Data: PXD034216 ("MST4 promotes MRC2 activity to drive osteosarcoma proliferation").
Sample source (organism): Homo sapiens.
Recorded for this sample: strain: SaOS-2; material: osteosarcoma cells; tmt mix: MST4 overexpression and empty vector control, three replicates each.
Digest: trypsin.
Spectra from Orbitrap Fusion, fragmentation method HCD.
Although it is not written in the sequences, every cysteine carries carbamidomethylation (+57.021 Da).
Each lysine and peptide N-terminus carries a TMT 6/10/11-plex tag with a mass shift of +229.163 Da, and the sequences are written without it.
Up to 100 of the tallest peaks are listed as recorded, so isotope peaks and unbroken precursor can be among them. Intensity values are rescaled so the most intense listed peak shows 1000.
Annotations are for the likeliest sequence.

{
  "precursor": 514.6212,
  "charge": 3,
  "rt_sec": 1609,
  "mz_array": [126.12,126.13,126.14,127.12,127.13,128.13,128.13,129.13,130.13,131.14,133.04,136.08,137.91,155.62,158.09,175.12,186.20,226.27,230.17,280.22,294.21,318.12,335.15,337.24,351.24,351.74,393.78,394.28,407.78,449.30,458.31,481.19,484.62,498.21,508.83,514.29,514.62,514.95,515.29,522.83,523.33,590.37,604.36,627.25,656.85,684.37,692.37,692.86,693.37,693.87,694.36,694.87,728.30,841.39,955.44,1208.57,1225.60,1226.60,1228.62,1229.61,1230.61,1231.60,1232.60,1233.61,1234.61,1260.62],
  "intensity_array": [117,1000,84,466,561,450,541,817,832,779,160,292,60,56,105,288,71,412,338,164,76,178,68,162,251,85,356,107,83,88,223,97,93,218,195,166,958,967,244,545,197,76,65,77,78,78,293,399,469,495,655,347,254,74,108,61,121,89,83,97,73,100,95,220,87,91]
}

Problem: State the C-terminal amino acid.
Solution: R, that is, arginine.

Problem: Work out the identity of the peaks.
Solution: 126.12: reporter ion; 126.13: reporter ion; 127.12: reporter ion; 127.13: reporter ion; 128.13: reporter ion; 128.13: reporter ion; 129.13: reporter ion; 130.13: reporter ion; 131.14: reporter ion; 133.04: imm C(cam); 136.08: imm Y; 158.09: y1-NH3; 175.12: y1; 230.17: tag ion; 294.21: b1++; 318.12: y2-NH3; 335.15: y2; 351.24: b2++; 351.74: b2++ isotope; 407.78: b3++; 449.30: b4-H2O++; 458.31: b4++; 481.19: y3-NH3; 498.21: y3; 514.62: p+++; 514.95: p+++ isotope; 515.29: p+++ 2nd isotope; 522.83: b5++; 523.33: b5++ isotope; 604.36: b6++; 627.25: y4; 684.37: b7++; 728.30: y5; 841.39: y6; 955.44: y7

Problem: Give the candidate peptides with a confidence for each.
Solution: KNITEYCR
Certainty: confident, 99%
Other candidates: none found

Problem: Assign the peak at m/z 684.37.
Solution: Peak m/z 684.37 -> b7++: the first 7 residues (KNITEYC), charge 2+.

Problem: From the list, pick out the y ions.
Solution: y1, y2, y3, y4, y5, y6 and y7.